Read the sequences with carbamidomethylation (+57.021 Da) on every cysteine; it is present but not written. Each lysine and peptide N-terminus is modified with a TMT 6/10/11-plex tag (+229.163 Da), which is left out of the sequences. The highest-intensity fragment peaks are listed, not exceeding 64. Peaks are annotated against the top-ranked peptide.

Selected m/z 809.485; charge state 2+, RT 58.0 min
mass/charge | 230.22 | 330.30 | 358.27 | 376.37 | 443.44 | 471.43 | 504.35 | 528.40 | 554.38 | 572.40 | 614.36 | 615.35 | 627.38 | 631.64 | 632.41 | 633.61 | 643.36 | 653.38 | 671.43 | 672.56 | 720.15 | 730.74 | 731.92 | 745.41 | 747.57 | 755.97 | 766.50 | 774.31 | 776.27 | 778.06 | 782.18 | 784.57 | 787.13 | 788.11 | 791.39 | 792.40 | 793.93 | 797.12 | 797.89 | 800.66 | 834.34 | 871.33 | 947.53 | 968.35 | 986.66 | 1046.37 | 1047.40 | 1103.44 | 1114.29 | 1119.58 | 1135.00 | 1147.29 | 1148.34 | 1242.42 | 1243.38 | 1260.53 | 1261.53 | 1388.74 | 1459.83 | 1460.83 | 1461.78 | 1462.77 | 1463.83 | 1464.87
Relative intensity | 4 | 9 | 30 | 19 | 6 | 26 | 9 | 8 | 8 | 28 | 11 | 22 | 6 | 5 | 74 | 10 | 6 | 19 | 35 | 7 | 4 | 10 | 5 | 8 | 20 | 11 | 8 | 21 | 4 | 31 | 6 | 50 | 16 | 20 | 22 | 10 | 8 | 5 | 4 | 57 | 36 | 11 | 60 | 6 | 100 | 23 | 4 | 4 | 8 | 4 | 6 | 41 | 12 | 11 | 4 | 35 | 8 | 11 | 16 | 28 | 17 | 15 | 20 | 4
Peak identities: 376.37 y1, 504.35 y2, 632.41 y3, 747.57 y4, 834.34 y5, 947.53 y6, 1147.29 y8, 1260.53 y9, 358.27 b1, 471.43 b2, 572.40 b3, 671.43 b4, 784.57 b5, 871.33 b6, 986.66 b7, 614.36 y3-H2O, 615.35 y3-NH3, 554.38 b3-H2O, 653.38 b4-H2O, 766.50 b5-H2O, 330.30 a1, 443.44 a2, 643.36 a4, 800.66 prec-H2O^2, 633.61 y3 M+1, 672.56 b4 M+1, 1148.34 y8 M+1, 1261.53 y9 M+1
Potential peptides: {"QLTVLSDQQK": 0.99}
Formula: C65[13C]8H126N16[15N]2O22 | Calculated monoisotopic mass: 1616.9503 Da | Protein: Exportin-T (XPOT, O43592) | Taxon: Homo sapiens

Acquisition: Taxon: Homo sapiens. Sample conditions: run type: fraction series; material: hiPSC-derived pancreatic endocrine cells and adult pancreatic islets (mixed in TMT pool); extract: basic pH reversed-phase peptide fraction. Proteins were subjected to digestion with trypsin. Mass spectrometer: Orbitrap Fusion. Fragmentation method: CID. Fragment m/z values are accurate only to about 0.5.